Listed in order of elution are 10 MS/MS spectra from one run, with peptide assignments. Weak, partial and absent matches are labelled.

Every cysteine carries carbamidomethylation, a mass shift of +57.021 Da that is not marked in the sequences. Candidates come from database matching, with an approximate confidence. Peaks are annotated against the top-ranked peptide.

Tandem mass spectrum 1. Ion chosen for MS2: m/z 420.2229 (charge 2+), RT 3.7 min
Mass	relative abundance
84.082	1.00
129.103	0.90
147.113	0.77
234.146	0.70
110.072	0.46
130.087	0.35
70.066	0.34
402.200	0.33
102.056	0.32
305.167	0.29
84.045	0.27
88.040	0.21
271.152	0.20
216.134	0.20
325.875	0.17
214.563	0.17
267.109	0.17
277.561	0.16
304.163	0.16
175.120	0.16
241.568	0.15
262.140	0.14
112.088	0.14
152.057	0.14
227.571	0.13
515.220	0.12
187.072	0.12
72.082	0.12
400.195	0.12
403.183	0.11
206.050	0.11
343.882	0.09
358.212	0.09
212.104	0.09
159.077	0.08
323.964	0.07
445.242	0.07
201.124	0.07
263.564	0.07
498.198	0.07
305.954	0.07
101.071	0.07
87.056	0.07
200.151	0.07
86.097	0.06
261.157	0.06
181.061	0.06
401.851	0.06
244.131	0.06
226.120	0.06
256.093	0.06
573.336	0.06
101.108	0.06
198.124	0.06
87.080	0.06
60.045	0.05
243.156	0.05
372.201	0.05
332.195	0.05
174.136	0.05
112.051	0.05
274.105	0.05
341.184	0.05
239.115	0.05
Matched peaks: 84.08: imm. K-NH3, 129.10: y_1-H2O+, 147.11: y_1+, 110.07: imm. H, 130.09: y_1-NH3+, 102.06: imm. E, 84.05: imm. E-H2O, 267.11: b_2+, 101.07: imm. Q, 86.10: imm. L/I, 573.34: y_5+, 101.11: imm. K, 332.20: y_3+, 239.12: a_2+
Rank 1: HELQGQK
Estimated confidence: fair

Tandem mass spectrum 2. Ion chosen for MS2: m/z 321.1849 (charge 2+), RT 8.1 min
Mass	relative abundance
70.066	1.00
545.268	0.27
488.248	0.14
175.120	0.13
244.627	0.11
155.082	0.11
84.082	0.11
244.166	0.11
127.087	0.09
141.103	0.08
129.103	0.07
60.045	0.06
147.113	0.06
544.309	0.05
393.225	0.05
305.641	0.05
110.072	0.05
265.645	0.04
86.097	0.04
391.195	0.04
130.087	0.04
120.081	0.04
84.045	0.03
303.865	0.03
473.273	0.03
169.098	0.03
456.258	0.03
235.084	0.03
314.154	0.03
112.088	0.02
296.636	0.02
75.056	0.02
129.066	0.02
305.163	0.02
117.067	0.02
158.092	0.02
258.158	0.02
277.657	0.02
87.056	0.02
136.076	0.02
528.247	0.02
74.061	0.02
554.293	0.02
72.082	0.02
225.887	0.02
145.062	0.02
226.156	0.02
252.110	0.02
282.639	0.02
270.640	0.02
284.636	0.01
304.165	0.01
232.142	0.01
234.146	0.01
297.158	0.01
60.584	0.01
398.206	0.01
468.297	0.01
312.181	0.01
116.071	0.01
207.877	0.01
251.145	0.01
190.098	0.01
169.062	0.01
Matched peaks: 70.07: imm. P, 84.08: imm. K-NH3, 244.17: y_2+, 141.10: a_2+, 129.10: y_1-H2O+, 147.11: y_1+, 544.31: y_6+, 130.09: y_1-NH3+, 473.27: y_5+, 169.10: b_2+, 129.07: int(AG), 74.06: imm. T, 226.16: y_2-H2O+, 297.16: b_4+, 398.21: b_5+, 312.18: prec-H2O++
Rank 1: PAGATPK
Estimated confidence: tentative

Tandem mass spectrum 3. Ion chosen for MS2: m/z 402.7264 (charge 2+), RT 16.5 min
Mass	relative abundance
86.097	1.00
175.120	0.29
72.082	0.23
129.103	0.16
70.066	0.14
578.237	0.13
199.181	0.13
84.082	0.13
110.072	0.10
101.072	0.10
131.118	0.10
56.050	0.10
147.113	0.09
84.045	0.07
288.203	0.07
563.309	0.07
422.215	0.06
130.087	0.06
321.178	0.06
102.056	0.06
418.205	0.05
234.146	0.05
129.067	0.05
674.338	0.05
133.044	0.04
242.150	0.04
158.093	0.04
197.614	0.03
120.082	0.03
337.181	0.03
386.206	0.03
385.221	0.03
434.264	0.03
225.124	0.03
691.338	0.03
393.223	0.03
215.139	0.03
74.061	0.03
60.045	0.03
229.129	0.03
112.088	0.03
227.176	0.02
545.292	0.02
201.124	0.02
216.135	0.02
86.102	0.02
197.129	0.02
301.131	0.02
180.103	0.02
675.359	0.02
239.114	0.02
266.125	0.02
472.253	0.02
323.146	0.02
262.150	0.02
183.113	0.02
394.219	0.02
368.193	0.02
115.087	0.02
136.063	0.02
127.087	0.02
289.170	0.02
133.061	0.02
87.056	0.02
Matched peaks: 86.10: imm. L/I, 129.10: y_1-H2O+, 84.08: imm. K-NH3, 101.07: imm. Q, 147.11: y_1+, 84.05: imm. E-H2O, 563.31: y_5+, 130.09: y_1-NH3+, 321.18: y_3+, 102.06: imm. E, 234.15: y_2+, 674.34: y_6-NH3+, 242.15: b_2+, 337.18: y_6-H2O++, 434.26: y_4+, 225.12: b_2-NH3+, 60.05: imm. S, 545.29: y_5-H2O+, 216.14: y_2-H2O+, 394.22: prec-NH3++
Rank 1: LQELSSK
Estimated confidence: good

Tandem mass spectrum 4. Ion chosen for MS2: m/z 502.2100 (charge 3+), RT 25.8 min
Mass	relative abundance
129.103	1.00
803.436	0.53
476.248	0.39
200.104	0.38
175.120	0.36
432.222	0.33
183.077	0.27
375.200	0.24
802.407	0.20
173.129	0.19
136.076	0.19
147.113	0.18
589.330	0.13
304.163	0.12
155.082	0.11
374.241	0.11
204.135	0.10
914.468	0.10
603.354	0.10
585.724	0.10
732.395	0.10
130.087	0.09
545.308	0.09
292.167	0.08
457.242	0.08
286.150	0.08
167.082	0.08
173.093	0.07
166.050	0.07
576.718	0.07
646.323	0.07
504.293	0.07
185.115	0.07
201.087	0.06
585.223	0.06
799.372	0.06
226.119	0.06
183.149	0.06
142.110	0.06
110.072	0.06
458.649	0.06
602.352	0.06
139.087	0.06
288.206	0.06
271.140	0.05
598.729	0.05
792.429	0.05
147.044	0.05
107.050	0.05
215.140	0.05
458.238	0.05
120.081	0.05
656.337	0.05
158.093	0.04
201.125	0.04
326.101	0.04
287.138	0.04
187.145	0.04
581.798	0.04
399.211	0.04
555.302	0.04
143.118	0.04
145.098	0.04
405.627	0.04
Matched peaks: 476.25: y_4+, 175.12: y_1+, 375.20: y_3+, 136.08: imm. Y, 589.33: y_5+, 304.16: y_2+, 292.17: b_2+, 286.15: y_2-H2O+, 458.65: b_7++, 458.24: y_4-H2O+, 158.09: y_1-NH3+, 287.14: y_2-NH3+
Rank 1: YKPESEELTAER and an iron(III) ion in place of three protons (+52.911 Da), position not fixed by the fragments
Estimated confidence: good

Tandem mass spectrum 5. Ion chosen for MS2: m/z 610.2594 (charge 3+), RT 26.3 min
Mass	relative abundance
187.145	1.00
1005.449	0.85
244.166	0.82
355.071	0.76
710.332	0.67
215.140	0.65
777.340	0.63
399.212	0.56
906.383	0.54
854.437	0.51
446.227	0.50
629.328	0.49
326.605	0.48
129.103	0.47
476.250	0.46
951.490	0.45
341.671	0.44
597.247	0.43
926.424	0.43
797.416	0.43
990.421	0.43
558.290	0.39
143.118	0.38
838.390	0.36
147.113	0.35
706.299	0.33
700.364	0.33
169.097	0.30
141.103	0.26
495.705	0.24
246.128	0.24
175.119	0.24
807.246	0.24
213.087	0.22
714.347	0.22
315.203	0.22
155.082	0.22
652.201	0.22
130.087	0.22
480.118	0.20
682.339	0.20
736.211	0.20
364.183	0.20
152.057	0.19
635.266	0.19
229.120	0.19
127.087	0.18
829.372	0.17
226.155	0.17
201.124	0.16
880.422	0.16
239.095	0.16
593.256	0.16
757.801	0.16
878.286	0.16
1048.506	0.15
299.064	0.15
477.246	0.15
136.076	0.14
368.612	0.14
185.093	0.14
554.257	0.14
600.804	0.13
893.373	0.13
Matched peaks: 244.17: y_2+, 399.21: y_9++, 854.44: y_10+, 629.33: y_7+, 129.10: y_1-H2O+, 476.25: y_11++, 951.49: y_11+, 797.42: y_9+, 558.29: y_6+, 147.11: y_1+, 700.36: y_8+, 169.10: b_2+, 141.10: a_2+, 807.25: b_7+, 315.20: y_3+, 130.09: y_1-NH3+, 736.21: b_6+, 226.16: y_2-H2O+, 878.29: b_8+
Rank 1: APEQEQAAPGPAAGGEAPK with an iron(III) ion in place of three protons (+52.911 Da); the site is not settled
Estimated confidence: good

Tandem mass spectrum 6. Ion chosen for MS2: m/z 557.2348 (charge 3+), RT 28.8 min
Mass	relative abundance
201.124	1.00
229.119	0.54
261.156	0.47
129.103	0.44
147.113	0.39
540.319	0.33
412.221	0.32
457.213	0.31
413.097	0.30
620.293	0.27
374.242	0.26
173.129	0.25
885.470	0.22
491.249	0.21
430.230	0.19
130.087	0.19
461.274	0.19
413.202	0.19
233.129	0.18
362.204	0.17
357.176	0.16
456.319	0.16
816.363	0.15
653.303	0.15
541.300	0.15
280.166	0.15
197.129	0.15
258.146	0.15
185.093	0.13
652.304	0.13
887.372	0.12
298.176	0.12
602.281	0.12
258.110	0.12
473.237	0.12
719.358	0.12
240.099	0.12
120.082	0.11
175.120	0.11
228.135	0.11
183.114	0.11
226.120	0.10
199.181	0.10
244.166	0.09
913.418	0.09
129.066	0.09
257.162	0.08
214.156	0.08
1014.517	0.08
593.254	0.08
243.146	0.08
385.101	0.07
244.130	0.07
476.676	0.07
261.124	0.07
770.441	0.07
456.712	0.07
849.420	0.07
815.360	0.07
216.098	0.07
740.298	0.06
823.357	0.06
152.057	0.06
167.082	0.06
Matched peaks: 201.12: a_2+, 229.12: b_2+, 129.10: y_1-H2O+, 147.11: y_1+, 620.29: y_5+, 491.25: y_4+, 130.09: y_1-NH3+, 362.20: y_3+, 357.18: b_3+, 258.15: y_2-NH3+, 602.28: y_5-H2O+, 473.24: y_4-H2O+, 719.36: y_6+, 257.16: y_2-H2O+
Rank 1: VEQLGAEGNVEESQK plus an iron(III) ion in place of three protons (+52.911 Da), site not determined
Estimated confidence: good

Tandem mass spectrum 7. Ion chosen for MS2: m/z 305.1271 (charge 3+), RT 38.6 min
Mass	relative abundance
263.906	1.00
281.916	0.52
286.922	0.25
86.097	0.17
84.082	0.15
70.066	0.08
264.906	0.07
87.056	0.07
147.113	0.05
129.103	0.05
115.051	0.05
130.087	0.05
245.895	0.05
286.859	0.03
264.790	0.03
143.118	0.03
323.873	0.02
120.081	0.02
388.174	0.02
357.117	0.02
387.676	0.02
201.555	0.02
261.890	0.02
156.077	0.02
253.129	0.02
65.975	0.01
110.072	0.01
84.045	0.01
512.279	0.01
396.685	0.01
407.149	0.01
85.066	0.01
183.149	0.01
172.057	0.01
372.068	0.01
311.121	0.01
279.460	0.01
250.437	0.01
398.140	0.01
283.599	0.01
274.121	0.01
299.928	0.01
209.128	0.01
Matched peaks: -
Rank 1: unknown

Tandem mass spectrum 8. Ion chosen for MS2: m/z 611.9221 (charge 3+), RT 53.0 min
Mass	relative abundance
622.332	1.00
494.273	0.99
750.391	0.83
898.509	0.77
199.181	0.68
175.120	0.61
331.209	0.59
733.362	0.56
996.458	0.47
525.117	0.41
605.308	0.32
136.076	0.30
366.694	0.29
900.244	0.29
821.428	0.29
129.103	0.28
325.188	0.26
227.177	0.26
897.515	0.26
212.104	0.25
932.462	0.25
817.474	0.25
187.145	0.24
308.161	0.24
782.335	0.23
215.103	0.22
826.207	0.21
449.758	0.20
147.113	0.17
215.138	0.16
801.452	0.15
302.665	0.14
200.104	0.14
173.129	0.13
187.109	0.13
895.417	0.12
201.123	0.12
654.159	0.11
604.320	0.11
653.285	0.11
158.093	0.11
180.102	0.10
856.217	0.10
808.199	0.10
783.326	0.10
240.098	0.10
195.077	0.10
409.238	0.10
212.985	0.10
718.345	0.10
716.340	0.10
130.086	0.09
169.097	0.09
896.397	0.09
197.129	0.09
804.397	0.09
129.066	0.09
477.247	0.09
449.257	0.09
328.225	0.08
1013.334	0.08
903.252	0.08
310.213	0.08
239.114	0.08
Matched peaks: 622.33: y_5+, 494.27: y_4+, 750.39: y_6+, 175.12: y_1+, 331.21: y_3+, 733.36: y_6-NH3+, 605.31: y_5-NH3+, 136.08: imm. Y, 900.24: b_8+, 821.43: y_7+, 215.10: b_2+, 200.10: int(AQ), 187.11: a_2+, 158.09: y_1-NH3+, 804.40: y_7-NH3+, 477.25: y_4-NH3+, 1013.33: b_9+
Rank 1: VDATEESDLAQQYGVR plus an iron(III) ion in place of three protons (+52.911 Da), site not determined
Estimated confidence: good

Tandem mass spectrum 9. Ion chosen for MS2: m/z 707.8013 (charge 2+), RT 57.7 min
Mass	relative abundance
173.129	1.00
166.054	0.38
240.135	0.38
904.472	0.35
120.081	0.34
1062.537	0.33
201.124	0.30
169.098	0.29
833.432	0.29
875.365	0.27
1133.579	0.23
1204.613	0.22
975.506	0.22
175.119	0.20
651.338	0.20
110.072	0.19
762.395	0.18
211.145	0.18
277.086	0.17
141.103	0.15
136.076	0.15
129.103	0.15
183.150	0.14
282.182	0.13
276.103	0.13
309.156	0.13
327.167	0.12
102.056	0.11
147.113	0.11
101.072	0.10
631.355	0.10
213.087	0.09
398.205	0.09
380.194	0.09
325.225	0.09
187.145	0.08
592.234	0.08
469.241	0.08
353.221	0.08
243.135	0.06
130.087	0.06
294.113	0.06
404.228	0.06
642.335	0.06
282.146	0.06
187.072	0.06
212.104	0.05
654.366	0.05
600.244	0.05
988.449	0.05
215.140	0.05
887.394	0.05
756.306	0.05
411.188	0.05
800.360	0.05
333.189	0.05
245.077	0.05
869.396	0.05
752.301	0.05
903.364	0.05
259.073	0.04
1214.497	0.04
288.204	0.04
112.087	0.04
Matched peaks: 173.13: a_2+, 166.05: y_1+, 120.08: imm. F, 201.12: b_2+, 110.07: imm. H, 277.09: y_2-NH3+, 276.10: y_2-H2O+, 102.06: imm. E, 101.07: imm. Q, 294.11: y_2+, 887.39: b_8+, 800.36: b_7+, 752.30: y_6+
Rank 1: SIEDFAHSSFQM[+15.9949]
Estimated confidence: good

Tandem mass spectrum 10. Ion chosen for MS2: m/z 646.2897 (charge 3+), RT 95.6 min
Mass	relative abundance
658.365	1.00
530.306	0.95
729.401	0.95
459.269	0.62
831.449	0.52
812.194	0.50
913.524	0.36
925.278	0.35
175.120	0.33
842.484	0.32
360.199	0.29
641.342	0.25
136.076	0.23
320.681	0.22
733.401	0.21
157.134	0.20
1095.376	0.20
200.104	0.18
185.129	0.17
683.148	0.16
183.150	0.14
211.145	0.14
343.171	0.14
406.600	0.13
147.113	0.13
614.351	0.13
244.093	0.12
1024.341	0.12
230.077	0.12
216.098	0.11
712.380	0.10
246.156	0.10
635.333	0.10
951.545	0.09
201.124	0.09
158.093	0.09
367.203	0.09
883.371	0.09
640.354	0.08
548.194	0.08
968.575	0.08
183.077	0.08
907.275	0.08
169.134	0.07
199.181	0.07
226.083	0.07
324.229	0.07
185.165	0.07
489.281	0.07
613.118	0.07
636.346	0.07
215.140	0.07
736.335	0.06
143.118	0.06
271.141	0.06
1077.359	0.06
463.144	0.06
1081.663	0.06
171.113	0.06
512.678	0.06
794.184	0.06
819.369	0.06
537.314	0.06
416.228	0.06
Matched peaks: 658.37: y_6+, 530.31: y_5+, 729.40: y_7+, 459.27: y_4+, 812.19: b_7+, 913.52: y_9+, 925.28: b_8+, 175.12: y_1+, 842.48: y_8+, 360.20: y_3+, 641.34: y_6-NH3+, 157.13: int(AL-CO), 1095.38: b_10+, 200.10: int(AQ), 185.13: int(AL), 683.15: b_6+, 343.17: y_3-NH3+, 244.09: b_2+, 1024.34: b_9+, 216.10: a_2+, 712.38: y_7-NH3+, 246.16: y_2+, 158.09: y_1-NH3+, 226.08: b_2-H2O+, 143.12: int(VA-CO), 271.14: int(AQA), 171.11: int(VA), 794.18: b_7-H2O+
Rank 1: NEEDAAELVALAQAVNAR plus an iron(III) ion in place of three protons (+52.911 Da), site not determined
Estimated confidence: good

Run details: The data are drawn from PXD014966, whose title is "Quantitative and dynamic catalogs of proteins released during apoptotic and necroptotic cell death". The sample derives from Homo sapiens. Urea denaturation and sonication, DTT reduction, iodoacetamide alkylation, LysC/trypsin overnight digestion, C18 StageTip cleanup; label-free LC-MS/MS on Orbitrap instruments. Conditions of this sample: time: 1 h; method: label-free. Proteins were digested with trypsin. Ion dissociation was performed by HCD.